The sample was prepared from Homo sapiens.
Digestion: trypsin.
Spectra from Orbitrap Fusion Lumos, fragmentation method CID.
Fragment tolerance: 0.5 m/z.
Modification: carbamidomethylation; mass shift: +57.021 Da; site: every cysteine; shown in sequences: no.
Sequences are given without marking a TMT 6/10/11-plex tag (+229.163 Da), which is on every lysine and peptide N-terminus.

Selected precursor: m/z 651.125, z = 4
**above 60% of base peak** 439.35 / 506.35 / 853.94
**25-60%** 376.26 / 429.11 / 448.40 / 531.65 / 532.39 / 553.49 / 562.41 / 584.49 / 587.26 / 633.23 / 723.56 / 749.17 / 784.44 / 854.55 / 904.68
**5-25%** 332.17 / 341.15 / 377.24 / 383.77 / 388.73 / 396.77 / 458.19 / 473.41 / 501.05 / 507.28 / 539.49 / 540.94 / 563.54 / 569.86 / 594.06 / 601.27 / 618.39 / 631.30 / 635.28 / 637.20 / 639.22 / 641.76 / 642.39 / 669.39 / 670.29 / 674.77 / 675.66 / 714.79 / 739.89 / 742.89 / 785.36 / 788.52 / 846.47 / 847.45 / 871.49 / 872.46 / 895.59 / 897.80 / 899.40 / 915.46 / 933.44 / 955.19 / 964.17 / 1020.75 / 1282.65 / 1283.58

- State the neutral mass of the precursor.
  The m/z less the proton mass (1.00728), all multiplied by 4, is 2600.471 Da.

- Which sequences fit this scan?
  GHGLSITPLPAGHMIGGTIWK
Conf.: very high

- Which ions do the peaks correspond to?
  853.94 → y14++
448.40 → b7++
562.41 → y2
749.17 → y12++
904.68 → y15++
376.26 → y1
553.49 → b9++
955.19 → b18-H2O++
569.86 → y14+++
341.15 → b5++
895.59 → b7
563.54 → y2 13C
1020.75 → b19++
964.17 → b18++
377.24 → y1 13C

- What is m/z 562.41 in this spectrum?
  The annotation at m/z 562.41 is y2, which stands for the last 2 residues (WK), charge 1+.